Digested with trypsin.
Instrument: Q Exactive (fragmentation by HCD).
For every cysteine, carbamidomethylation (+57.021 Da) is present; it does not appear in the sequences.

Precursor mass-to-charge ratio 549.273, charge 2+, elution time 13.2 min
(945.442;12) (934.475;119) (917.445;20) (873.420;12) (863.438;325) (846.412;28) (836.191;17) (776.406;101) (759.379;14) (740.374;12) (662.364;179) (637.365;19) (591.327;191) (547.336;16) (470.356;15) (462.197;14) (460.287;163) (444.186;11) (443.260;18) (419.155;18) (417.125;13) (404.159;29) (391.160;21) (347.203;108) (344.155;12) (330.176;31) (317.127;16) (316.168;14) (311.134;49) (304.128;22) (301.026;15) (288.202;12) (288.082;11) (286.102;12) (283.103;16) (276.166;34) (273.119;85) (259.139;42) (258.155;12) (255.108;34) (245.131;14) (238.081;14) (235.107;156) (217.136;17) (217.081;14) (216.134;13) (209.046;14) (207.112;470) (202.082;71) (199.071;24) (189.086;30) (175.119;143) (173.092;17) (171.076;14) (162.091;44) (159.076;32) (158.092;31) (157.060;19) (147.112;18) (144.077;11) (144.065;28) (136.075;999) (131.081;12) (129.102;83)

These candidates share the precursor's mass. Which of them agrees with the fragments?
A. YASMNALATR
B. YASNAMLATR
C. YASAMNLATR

B, sequence YASNAMLATR.

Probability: 0.99
Peak annotations: 136.075 (imm. Y); 207.112 (a(2)); 863.438 (y(8)); 591.327 (y(5)); 662.364 (y(6)); 460.287 (y(4)); 235.107 (b(2)); 175.119 (y(1)); 934.475 (y(9)); 347.203 (y(3)); 776.406 (y(7)); 273.119 (internal ASN); 202.082 (internal SN); 259.139 (y(2)-NH3); 276.166 (y(2)); 255.108 (internal ASN-H2O); 159.076 (internal AS); 158.092 (y(1)-NH3); 330.176 (y(3)-NH3); 404.159 (internal SNAM); 846.412 (y(8)-NH3); 304.128 (b(3)-H2O); 917.445 (y(9)-NH3); 419.155 (b(4)-NH3); 443.260 (y(4)-NH3); 217.136 (internal ML-CO); 173.092 (internal AT); 317.127 (internal NAM); 316.168 (internal AML); 245.131 (internal ML); 759.379 (y(7)-NH3); 344.155 (internal ASNA); 258.155 (y(2)-H2O); 131.081 (internal AS-CO)